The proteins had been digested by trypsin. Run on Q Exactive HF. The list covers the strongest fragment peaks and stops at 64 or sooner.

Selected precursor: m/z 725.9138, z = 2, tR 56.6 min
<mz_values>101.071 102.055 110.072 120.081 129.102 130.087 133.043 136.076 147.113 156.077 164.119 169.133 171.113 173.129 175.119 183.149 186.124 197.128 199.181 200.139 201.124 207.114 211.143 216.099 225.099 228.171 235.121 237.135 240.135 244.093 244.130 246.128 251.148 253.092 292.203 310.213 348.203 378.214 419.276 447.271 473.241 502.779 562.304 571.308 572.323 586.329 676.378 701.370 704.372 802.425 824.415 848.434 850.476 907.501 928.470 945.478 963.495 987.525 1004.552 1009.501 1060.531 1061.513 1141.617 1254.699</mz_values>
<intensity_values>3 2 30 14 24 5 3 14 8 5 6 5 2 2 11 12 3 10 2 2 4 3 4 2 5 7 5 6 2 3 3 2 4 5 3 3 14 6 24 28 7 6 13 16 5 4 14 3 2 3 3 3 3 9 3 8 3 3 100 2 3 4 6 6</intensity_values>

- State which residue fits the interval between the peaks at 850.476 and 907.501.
  The gap amounts to 57.025; the matching residue is glycine (G) at residue mass 57.021.

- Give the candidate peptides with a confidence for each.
  VPLHPGSFNLITR (confidence 0.99)

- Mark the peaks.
  175.119: y1 | 850.476: y7 | 907.501: y8 | 1004.552: y9 | 502.779: y9++ | 1141.617: y10 | 571.308: y10++ | 1254.699: y11 | 676.378: y12++ | 197.128: b2 | 310.213: b3 | 447.271: b4 | 987.525: y9-NH3 | 562.304: y10-H2O++ | 292.203: b3-H2O | 169.133: a2 | 419.276: a4 | 183.149: internal-PL-CO | 211.143: internal-PL | 235.121: internal-HP | 251.148: internal-LH | 348.203: internal-PLH | 110.072: imm(H) | 120.081: imm(F)

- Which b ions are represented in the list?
  b2, b3 and b4.